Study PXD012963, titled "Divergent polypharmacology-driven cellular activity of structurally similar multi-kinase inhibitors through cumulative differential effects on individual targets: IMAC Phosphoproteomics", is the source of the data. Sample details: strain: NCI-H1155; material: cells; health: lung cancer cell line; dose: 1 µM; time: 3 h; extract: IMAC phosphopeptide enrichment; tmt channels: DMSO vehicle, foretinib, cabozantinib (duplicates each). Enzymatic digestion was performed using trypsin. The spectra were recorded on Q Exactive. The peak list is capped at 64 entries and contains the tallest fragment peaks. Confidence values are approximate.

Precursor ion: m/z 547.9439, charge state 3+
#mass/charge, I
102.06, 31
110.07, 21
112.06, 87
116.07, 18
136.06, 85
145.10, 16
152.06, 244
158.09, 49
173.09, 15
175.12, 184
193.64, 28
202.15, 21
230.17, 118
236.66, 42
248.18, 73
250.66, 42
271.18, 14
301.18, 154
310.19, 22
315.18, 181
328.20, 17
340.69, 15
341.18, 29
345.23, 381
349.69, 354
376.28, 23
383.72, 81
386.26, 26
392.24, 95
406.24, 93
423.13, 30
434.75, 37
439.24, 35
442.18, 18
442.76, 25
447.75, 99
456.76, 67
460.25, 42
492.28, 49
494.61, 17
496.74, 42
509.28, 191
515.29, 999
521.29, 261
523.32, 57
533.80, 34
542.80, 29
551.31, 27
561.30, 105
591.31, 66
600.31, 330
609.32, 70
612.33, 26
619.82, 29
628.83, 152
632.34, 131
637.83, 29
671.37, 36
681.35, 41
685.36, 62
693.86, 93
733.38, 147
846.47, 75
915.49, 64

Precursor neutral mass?
The expression (m/z − 1.00728) × 3 evaluates to 1640.810 Da.

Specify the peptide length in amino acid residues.
It has 12 residues.

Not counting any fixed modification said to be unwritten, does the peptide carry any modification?
Yes - a TMT 6/10/11-plex tag on the N-terminus and phosphorylation on S4.

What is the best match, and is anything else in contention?
(+229.16)-RNES(+79.97)LTATDGLR, 99%

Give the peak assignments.
102.06 -> E immonium, 145.10 -> int TA-CO, 158.09 -> y1-NH3, 173.09 -> int TA, 175.12 -> y1, 193.64 -> b1++, 230.17 -> intact tag, 250.66 -> b2++, 271.18 -> y2-NH3, 315.18 -> b3++, 328.20 -> y3-NH3, 345.23 -> y3, 349.69 -> b4-H3PO4++, 406.24 -> b5-H3PO4++, 456.76 -> b6-H3PO4++, 460.25 -> y4, 492.28 -> b7-H3PO4++, 496.74 -> b6-H2O++, 515.29 -> precursor-H3PO4+++, 542.80 -> b8-H3PO4++, 561.30 -> y5, 600.31 -> b9-H3PO4++, 612.33 -> b3-NH3, 628.83 -> b10-H3PO4++, 632.34 -> y6, 685.36 -> b11-H3PO4++, 733.38 -> y7, 846.47 -> y8, 915.49 -> y9-H3PO4

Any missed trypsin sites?
The count is 1, after R1.

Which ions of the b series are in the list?
b1, b2 and b3.